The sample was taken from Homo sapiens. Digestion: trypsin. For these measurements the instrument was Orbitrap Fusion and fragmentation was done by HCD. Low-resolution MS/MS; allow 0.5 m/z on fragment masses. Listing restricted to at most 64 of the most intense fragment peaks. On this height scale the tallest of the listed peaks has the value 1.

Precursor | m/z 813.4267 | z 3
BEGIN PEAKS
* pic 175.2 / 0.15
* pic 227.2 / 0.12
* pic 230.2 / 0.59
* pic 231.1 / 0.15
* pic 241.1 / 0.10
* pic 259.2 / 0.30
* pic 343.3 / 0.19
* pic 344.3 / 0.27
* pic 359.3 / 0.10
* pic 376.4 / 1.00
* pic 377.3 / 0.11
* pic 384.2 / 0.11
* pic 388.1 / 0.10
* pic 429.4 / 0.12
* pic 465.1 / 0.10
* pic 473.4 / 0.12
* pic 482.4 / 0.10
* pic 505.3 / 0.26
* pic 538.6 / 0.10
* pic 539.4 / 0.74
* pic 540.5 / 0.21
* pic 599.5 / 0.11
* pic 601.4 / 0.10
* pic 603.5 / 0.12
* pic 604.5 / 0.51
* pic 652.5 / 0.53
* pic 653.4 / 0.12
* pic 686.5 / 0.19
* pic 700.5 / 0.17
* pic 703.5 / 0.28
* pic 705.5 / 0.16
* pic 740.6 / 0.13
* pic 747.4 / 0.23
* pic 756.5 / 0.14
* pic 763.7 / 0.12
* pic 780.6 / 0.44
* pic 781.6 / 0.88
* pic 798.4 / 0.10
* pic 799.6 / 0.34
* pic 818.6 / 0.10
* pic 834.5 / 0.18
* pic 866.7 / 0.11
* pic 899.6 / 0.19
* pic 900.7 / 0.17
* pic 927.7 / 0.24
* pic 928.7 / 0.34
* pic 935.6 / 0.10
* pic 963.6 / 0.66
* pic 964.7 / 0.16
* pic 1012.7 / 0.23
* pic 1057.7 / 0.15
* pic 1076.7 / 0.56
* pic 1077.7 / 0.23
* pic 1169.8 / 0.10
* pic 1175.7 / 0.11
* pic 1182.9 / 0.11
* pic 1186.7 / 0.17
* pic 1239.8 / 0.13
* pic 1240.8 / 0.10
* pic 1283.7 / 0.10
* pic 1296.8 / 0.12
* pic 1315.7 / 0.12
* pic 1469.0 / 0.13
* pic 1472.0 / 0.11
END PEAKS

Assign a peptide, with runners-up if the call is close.
[TMT6plex]-NM[Oxidation]LTEELYGNTFQLYK[TMT6plex]
Match confidence: very high, 99%

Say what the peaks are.
344.3 b1, 376.4 y1, 377.3 y1 isotope, 473.4 b2-H2O, 539.4 y2, 540.5 y2 isotope, 604.5 b3, 652.5 y3, 653.4 y3 isotope, 705.5 b4, 747.4 b11-H2O(2+), 756.5 b11(2+), 780.6 y4, 834.5 b5, 927.7 y5, 935.6 a6, 963.6 b6, 964.7 b6 isotope, 1076.7 b7, 1077.7 b7 isotope, 1239.8 b8, 1240.8 b8 isotope, 1296.8 b9